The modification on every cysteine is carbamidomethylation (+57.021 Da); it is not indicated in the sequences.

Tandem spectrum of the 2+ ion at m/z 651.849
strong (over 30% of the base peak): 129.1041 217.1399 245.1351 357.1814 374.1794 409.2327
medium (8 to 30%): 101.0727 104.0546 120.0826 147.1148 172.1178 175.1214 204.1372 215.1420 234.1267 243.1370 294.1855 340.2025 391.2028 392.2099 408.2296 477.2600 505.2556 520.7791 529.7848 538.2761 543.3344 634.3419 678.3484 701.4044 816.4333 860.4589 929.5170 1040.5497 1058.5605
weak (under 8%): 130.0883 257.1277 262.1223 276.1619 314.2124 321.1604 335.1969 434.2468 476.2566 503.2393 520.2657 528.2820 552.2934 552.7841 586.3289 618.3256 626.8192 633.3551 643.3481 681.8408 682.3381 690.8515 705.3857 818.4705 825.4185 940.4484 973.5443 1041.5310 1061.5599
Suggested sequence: MIELDGTPNKGK [0.99]
Matched intensity: 52% | Cleavages seen: 8 of 11 | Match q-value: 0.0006 | Specificity: one end was not made by the enzyme
Fragment ions: 217.14 a2; 129.10 y1-18; 245.14 b2; 374.18 b3; 1058.56 y10; 816.43 y8; 543.33 y5; 929.52 y9; 243.14 internal IE; 147.11 y1; 701.40 y7; 529.78 y10(2+); 104.05 M immonium; 340.20 internal PNK; 204.14 y2; 215.14 internal IE-28; 520.78 y10-18(2+); 1040.55 y10-18; 586.33 y11(2+); 130.09 y1-17; 1041.53 y10-17

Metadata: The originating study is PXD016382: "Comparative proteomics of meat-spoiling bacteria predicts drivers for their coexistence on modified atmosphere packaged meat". Protein cleavage by trypsin. Mass spectrometer: Q Exactive HF-X. Fragmentation method: HCD.